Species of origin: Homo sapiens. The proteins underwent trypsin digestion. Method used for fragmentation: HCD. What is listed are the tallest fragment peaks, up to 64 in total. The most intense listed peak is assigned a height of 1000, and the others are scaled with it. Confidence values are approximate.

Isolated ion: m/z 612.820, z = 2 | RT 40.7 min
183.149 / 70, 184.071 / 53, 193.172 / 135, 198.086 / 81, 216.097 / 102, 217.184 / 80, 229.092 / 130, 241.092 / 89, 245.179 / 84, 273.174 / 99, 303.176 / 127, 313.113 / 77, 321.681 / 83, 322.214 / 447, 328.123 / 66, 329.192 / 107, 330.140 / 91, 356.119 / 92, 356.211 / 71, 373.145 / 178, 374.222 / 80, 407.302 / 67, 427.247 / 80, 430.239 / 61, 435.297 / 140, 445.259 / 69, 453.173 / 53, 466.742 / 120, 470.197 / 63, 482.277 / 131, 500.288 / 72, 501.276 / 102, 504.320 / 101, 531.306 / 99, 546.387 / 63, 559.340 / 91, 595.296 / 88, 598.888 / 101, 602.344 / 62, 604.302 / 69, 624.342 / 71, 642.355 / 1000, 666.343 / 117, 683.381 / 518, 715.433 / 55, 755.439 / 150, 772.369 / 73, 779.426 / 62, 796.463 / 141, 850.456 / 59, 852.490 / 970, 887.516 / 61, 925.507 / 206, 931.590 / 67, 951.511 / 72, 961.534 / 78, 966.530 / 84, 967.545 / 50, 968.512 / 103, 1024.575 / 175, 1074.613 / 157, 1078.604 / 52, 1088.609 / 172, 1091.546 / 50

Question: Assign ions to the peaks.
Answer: y2 +QR = 303.176, y5 +PLE = 642.355, y5^2 = 321.681, y6 +L = 755.439, y7 +P = 852.490, y8 +N = 966.530, b3 +[Carbamyl]-TNN = 373.145, b4 +P = 470.197, y5-H2O = 624.342, b2-H2O = 241.092, b3-NH3 = 356.119, b4-NH3 = 453.173, parent-NH3^2 = 604.302

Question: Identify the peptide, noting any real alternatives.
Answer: [Carbamyl]-TNNPLPLEQR
Posterior probability: 0.99